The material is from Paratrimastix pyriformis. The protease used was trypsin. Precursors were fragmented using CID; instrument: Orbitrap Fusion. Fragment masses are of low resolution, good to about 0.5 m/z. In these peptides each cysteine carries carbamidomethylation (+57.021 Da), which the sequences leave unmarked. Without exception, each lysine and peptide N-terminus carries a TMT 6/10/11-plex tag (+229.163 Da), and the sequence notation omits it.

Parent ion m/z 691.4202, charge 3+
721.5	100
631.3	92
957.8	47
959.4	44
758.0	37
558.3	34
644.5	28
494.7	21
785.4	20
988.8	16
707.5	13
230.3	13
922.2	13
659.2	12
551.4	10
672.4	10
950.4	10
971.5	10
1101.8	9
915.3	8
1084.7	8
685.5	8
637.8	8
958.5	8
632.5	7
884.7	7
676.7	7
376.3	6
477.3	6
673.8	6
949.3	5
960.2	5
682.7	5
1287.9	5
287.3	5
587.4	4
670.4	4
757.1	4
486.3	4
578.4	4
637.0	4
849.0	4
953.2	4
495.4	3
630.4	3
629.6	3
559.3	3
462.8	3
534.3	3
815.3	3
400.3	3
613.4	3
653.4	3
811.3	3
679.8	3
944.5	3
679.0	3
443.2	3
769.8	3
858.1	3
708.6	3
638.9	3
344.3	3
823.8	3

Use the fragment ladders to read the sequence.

From precursor m/z 691.4202 and charge 3+, the neutral mass comes to 2071.239 Da.

The y series is read from the C-terminus and starts from water plus a proton (19.018):
y1 376.3: +357.3 = K(+229.16)
y 631.3: +255.0 = a gap that may be R + V (this step gives no order)
y 988.8: +357.5 = K(+229.16)
y 1101.8: +113.0 = L/I
y 1287.9: +186.1 = W
The whole peptide (MH+) lies 784.3 above the last y ion, matching a gap, left open

Series: b; read from: N-terminus; start: a proton (1.007):
b1 287.3: +286.3 = G with the terminal +229.16
b2 344.3: +57.0 = G
b3 443.2: +98.9 = V
b4 558.3: +115.1 = D
b5 672.4: +114.1 = N
b6 785.4: +113.0 = L/I
b7 971.5: +186.1 = W

From these steps alone: GGVDNLWLK[255.0 Da]K. L is written for L/I.

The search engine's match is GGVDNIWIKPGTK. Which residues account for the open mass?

PGT weighs 255.122, for the gap of 255.0.
The peptide's calculated mass is 2071.240 Da.

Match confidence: very strong, 99%
Identified fragments: 376.3 -> y1, 631.3 -> y4, 988.8 -> y5, 1101.8 -> y6, 551.4 -> y6++, 1287.9 -> y7, 644.5 -> y7++, 758.0 -> y9++, 287.3 -> b1, 344.3 -> b2, 443.2 -> b3, 558.3 -> b4, 672.4 -> b5, 785.4 -> b6, 971.5 -> b7, 486.3 -> b7++, 721.5 -> b9++, 849.0 -> b12++, 613.4 -> y4-H2O, 1084.7 -> y6-NH3 or b8, 685.5 -> precursor-H2O+++, 559.3 -> b4 iso1, 632.5 -> y4 iso1